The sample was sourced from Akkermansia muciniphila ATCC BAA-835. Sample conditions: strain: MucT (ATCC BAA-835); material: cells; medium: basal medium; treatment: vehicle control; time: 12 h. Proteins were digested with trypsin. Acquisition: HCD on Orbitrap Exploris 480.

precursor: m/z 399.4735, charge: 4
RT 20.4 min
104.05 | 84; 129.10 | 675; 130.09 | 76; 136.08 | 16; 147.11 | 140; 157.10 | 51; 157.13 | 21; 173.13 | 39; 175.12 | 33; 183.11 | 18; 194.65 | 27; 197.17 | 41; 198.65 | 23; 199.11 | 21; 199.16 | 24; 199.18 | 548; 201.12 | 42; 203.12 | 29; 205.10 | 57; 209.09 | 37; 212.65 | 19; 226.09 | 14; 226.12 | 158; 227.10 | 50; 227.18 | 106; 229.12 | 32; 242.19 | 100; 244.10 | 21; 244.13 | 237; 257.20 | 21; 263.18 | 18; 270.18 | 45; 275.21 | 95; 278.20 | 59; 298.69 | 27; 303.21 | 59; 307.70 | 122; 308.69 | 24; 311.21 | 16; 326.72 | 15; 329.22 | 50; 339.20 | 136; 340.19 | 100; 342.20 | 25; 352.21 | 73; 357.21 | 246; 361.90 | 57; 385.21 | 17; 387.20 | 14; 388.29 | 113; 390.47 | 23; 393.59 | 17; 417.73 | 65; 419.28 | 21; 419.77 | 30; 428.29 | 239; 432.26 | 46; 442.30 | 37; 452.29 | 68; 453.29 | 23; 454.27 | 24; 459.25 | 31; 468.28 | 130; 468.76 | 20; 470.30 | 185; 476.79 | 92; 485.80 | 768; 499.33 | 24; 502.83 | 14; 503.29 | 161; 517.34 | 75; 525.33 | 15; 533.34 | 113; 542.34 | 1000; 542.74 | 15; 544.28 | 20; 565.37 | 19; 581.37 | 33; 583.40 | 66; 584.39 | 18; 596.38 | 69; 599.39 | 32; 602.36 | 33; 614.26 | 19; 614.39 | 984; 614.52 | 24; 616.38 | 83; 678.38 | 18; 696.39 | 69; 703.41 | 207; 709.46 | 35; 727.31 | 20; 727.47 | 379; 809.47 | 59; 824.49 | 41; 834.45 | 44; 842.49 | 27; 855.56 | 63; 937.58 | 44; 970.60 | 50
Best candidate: LKVMSTTMSIAEKR
Estimated probability: 0.90
Explained intensity: 10%; Backbone bonds with an ion: 8 of 13; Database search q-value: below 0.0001; Protein's organism: Akkermansia muciniphila; Order not fixed by the main ion series: L1-K2, V3-T7
Identified fragments: 175.12 y1; 303.21 y2; 432.26 y3; 503.29 y4; 616.38 y5; 308.69 y5^2; 703.41 y6; 352.21 y6^2; 834.45 y7; 417.73 y7^2; 242.19 b2; 459.25 y8-H2O^2; 104.05 M immonium
Looks chimeric with: LLDKLPEIKK/3 at m/z 399.59, with 147.11 y1; 227.18 b2; 275.21 y2; 342.20 b3; 388.29 y3; 470.30 b4; 517.34 y4; 614.39 y5; 727.47 y6; 809.47 b7; 855.56 y7; 970.60 y8